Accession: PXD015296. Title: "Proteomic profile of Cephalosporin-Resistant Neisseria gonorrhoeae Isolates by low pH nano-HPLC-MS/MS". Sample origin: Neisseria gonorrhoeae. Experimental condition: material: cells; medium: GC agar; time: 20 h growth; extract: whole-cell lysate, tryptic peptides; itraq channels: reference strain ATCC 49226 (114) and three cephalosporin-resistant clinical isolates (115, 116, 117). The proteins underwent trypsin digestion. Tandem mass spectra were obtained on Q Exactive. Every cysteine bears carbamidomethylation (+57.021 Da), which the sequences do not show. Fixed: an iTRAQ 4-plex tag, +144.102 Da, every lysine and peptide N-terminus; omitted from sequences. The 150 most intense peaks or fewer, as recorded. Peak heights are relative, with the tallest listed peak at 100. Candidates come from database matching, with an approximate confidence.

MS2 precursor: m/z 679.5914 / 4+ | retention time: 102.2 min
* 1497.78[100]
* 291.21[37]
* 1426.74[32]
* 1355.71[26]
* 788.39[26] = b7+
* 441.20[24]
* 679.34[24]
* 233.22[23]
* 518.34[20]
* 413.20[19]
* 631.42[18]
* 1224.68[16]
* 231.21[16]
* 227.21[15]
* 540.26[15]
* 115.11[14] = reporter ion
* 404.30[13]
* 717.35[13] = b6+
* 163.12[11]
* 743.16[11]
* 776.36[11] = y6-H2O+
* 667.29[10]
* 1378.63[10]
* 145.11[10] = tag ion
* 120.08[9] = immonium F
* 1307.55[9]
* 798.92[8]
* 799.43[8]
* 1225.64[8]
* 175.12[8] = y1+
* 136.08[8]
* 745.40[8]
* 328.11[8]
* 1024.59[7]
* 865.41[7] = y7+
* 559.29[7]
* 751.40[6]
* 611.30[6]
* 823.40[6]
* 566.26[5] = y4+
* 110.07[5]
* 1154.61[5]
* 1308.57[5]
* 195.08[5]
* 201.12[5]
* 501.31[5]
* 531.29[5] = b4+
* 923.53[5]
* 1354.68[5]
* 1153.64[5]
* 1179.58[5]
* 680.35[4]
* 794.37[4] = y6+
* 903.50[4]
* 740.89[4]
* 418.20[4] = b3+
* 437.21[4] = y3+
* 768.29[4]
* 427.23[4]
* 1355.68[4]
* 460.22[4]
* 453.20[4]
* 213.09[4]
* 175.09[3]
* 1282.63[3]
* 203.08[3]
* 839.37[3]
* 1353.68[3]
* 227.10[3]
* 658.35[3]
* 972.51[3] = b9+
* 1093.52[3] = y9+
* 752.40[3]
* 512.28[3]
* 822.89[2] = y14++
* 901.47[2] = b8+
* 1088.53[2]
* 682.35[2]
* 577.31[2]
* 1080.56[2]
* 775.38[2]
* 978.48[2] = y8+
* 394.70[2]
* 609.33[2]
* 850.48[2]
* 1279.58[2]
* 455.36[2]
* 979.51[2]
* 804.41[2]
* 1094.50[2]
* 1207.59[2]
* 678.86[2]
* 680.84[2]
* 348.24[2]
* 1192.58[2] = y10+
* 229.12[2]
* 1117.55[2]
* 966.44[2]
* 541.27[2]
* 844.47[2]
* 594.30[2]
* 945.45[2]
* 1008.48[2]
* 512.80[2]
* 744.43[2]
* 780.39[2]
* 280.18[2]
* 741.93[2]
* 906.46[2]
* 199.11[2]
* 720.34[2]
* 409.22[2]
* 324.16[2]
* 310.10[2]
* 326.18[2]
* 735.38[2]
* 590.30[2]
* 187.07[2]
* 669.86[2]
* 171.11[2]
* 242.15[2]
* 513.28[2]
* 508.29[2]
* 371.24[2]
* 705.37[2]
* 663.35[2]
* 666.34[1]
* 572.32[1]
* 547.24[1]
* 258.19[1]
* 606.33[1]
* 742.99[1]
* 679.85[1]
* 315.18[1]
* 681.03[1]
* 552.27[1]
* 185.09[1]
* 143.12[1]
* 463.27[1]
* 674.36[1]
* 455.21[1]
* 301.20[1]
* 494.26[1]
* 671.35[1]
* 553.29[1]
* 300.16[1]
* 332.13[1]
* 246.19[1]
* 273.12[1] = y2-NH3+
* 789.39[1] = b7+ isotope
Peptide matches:
1) GESIADALAVPPEEVDIADIEFDR [0.90]
Mods: only the fixed ones | Formula: C116[13C]3H187N28[15N]O43 | Monoisotopic mass: 2714.3409 Da | Precursor error: -1.6 ppm | Share of listed intensity explained: 15% | Cleavages seen: 15 of 23 | Source protein: MarR (ESCNG_190026, D5K9G8) | Position in protein: 102-125 | Protein's organism: Neisseria gonorrhoeae | Precursor neutral mass: 2714.336 Da